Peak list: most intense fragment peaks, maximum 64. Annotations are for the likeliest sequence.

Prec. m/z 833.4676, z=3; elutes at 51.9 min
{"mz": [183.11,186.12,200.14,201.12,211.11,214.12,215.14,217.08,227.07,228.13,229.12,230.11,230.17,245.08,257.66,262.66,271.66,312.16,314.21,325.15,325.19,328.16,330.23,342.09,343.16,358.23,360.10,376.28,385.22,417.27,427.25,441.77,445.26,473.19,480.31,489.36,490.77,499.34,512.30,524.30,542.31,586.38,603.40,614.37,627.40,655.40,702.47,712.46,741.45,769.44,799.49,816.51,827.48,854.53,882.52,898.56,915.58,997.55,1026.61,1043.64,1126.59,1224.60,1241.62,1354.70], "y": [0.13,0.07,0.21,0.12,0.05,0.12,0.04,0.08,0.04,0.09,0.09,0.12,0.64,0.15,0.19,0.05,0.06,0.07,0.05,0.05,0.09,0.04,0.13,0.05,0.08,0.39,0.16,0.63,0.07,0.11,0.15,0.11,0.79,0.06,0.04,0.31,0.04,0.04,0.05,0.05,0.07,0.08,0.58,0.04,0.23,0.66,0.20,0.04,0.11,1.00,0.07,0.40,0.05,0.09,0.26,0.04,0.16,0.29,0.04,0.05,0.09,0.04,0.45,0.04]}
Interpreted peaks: 186.12 (internal VN-CO); 200.14 (internal IN-CO); 201.12 (internal ID-CO); 214.12 (internal VN); 215.14 (internal LT); 217.08 (internal DE-CO); 227.07 (internal DE-H2O); 228.13 (internal IN); 229.12 (internal ID); 230.11 (internal TQ); 230.17 (whole tag); 245.08 (internal DE); 325.19 (internal PIN); 328.16 (internal NVN); 330.23 (a1); 342.09 (internal DED-H2O); 343.16 (internal NID); 358.23 (b1); 360.10 (internal DED); 376.28 (y1); 417.27 (a2); 427.25 (b2-H2O); 445.26 (b2); 473.19 (internal IDED); 489.36 (y2); 524.30 (b3-H2O); 542.31 (b3); 586.38 (y3-NH3); 603.40 (y3); 627.40 (a4); 655.40 (b4); 702.47 (y4); 741.45 (a5); 769.44 (b5); 799.49 (y5-NH3); 816.51 (y5); 854.53 (a6); 882.52 (b6); 898.56 (y6-NH3); 915.58 (y6); 997.55 (b7); 1026.61 (y7-NH3); 1043.64 (y7); 1126.59 (b8); 1224.60 (b9-NH3); 1241.62 (b9); 1354.70 (b10)
What it could be:
- [+229.1629]-QSPINIDEDLTQVNVNLK[+229.1629] - 0.99
Modified residues: a TMT 6/10/11-plex tag on the N-terminus and a TMT 6/10/11-plex tag on K18 | Formula: C103[13C]8H186N26[15N]2O36 | Calculated monoisotopic mass: 2497.3794 Da | Bond coverage: 17 of 17 | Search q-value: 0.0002

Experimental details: Source organism: Rattus norvegicus. Recorded for this sample: material: whole brain. Protein cleavage by trypsin. Recorded with HCD fragmentation (instrument: Orbitrap Fusion).